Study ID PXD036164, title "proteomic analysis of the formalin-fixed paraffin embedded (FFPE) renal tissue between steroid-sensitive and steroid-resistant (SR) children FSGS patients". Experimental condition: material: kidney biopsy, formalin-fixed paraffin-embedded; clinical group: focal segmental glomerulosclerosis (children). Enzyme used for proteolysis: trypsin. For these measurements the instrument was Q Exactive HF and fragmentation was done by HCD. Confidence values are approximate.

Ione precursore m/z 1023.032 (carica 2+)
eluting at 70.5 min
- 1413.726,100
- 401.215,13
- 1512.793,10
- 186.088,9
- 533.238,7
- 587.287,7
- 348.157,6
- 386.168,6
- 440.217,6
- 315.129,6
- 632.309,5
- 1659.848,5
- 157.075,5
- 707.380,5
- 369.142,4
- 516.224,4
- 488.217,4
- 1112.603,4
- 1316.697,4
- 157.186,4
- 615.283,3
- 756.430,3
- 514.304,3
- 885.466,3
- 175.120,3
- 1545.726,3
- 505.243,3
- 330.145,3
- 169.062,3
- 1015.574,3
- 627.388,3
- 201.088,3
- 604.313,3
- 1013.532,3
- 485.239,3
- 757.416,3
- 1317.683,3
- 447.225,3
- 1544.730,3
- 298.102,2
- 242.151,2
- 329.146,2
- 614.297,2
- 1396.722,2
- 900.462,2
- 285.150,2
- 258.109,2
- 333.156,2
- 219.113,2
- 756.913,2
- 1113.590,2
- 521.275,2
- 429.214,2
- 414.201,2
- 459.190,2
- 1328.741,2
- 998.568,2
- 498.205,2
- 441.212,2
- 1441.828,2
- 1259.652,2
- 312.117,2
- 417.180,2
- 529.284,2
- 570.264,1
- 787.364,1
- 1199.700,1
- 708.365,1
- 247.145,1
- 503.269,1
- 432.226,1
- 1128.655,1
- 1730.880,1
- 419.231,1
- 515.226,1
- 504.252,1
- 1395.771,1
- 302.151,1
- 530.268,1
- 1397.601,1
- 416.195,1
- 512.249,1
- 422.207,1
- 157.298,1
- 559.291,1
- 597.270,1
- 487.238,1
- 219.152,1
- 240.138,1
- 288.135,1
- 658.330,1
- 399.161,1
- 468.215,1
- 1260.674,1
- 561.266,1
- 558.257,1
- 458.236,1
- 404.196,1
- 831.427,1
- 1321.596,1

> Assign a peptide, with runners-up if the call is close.
- GQEAFVPGFNIEELLPER	99%

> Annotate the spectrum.
- 175.12: y(1) +R
- 401.22: y(3) +PE
- 514.30: y(4) +L
- 627.39: y(5) +L
- 756.43: y(6) +E
- 885.47: y(7) +E
- 998.57: y(8) +I
- 1112.60: y(9) +N
- 1259.65: y(10) +F
- 1316.70: y(11) +G
- 1413.73: y(12) +P
- 707.38: y(12)++
- 1512.79: y(13) +V
- 756.91: y(13)++
- 186.09: b(2) +GQ
- 315.13: b(3) +E
- 386.17: b(4) +A
- 533.24: b(5) +F
- 632.31: b(6) +V
- 1396.72: y(12)-NH3
- 169.06: b(2)-NH3
- 298.10: b(3)-NH3
- 369.14: b(4)-NH3
- 515.23: b(5)-H2O
- 614.30: b(6)-H2O
- 615.28: b(6)-NH3
- 505.24: a(5)
- 604.31: a(6)
- 201.09: internal EA
- 219.11: internal AF
- 219.15: internal FV-CO
- 247.15: internal FV
- 258.11: internal QE
- 302.15: internal PGF
- 329.15: internal QEA
- 330.15: internal EAF-H2O
- 348.16: internal EAF
- 416.20: internal PGFN
- 432.23: internal GFNI
- 447.23: internal EAFV
- 504.25: internal FNIE
- 529.28: internal PGFNI
- 757.42: y(13)++ 13C

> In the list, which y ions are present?
y1, y3, y4, y5, y6, y7, y8, y9, y10, y11, y12 and y13.

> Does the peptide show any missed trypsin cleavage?
No missed cleavages.

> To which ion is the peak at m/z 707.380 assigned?
The ion at m/z 707.380 is y(12)++, corresponding to the last 12 residues (PGFNIEELLPER), charge 2+.

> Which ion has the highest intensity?
Identity of m/z 1413.726: y(12) - the last 12 residues (PGFNIEELLPER), charge 1+.